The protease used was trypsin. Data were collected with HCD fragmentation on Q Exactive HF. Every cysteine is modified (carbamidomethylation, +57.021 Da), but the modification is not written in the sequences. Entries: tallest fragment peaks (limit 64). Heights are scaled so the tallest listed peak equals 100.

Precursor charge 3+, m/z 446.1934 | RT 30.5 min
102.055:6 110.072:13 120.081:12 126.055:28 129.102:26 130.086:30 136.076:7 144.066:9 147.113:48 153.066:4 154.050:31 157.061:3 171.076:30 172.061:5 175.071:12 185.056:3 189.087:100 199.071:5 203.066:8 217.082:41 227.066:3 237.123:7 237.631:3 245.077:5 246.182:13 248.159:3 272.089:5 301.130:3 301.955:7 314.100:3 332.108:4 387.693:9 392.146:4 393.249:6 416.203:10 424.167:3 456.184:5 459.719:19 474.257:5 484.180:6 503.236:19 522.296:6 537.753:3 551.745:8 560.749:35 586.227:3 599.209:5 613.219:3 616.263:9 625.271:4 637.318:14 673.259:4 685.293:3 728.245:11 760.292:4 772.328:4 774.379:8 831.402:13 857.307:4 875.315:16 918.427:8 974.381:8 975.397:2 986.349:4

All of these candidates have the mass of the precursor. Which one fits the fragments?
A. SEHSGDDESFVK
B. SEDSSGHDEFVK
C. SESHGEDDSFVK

Candidate B: SEDSSGHDEFVK. The matched b and y ions number 9 for A, 16 for B and 7 for C.

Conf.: 0.99
Matched peaks: y1 (147.113); y2 (246.182); y3 (393.249); y4 (522.296); y5 (637.318); y6 (774.379); y6(2+) (387.693); y7 (831.402); y7(2+) (416.203); y8 (918.427); y8(2+) (459.719); y9(2+) (503.236); y10(2+) (560.749); y11(2+) (625.271); b2 (217.082); b3 (332.108); y1-H2O (129.102); y1-NH3 (130.086); y10-H2O(2+) (551.745); y11-H2O(2+) (616.263); b2-H2O (199.071); b3-H2O (314.100); a2 (189.087); SS-H2O internal (157.061); SS internal (175.071); DS-H2O internal (185.056); DS internal (203.066); ED-H2O internal (227.066); ED internal (245.077); DEF internal (392.146); imm. E (102.055); imm. H (110.072); imm. F (120.081)